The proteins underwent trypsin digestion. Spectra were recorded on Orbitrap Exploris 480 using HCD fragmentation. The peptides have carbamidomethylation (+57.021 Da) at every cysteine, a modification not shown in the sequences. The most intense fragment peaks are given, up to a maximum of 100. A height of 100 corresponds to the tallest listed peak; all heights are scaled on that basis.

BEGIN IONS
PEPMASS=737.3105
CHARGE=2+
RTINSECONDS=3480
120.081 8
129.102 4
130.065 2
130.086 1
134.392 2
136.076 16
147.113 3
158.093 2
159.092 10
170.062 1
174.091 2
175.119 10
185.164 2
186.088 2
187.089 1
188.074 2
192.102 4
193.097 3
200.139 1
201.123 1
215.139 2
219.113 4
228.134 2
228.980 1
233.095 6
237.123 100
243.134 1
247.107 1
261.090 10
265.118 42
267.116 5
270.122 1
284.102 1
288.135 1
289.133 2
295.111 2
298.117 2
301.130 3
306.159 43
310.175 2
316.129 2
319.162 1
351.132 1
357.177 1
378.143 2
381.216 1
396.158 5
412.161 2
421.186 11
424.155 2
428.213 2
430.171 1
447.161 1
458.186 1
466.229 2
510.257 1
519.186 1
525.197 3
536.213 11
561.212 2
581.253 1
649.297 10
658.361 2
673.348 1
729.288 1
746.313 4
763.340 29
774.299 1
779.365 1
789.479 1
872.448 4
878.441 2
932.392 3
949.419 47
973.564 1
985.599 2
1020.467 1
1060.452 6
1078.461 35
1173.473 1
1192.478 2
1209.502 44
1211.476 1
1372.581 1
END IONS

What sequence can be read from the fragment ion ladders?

Precursor: m/z 737.3105; charge: 2+; neutral mass: 1472.606 Da.

y ladder, starting at 19.018 for water plus a proton, read from the C-terminus:
y1 175.119: +156.101 = R
y2 306.159: +131.040 = M
y3 421.186: +115.027 = D
y4 536.213: +115.027 = D
y5 649.297: +113.084 = L/I
y6 763.340: +114.043 = N
y7 949.419: +186.079 = W
y8 1078.461: +129.042 = E
y9 1209.502: +131.041 = M
What remains between the final y ion and the whole peptide (MH+)? 264.11 = a mass that would fit T + Y

Stepping through the b ions from the N-terminus, beginning from a proton (1.007):
b2 265.118: +264.111 = a mass that would fit T + Y
b3 396.158: +131.040 = M
b4 525.197: +129.039 = E

Putting the steps together: [264.111]MEWNLDDMR. This is not a full sequence. Leu and Ile weigh the same, so both are written L.

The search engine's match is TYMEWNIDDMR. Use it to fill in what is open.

TY weighs 264.111, for the gap of 264.111.
Whole peptide: calculated 1472.606 Da, measured 1472.606.

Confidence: confident
Ions assigned: a2 (237.123), y7 (949.419), y9 (1209.502), y2 (306.159), b2 (265.118), y8 (1078.461), y6 (763.340), immonium Y (136.076), y3 (421.186), y4 (536.213), y5 (649.297), y1 (175.119), immonium W (159.092), ME internal (261.090), ME-28 internal (233.095), y8-18 (1060.452), b3 (396.158), YM-28 internal (267.116), y6-17 (746.313), WN internal (301.130), y7-17 (932.392), b4 (525.197), YM internal (295.111), NI internal (228.134), y2-17 (289.133), y9-17 (1192.478), EWN-18 internal (412.161), EW-18 internal (298.117), y1-17 (158.093), YME internal (424.155), MEWN internal (561.212), EW internal (316.129), NI-28 internal (200.139), y4-17 (519.186), NIDD internal (458.186), EW-28 internal (288.135), b2-18 (247.107), EWN internal (430.171)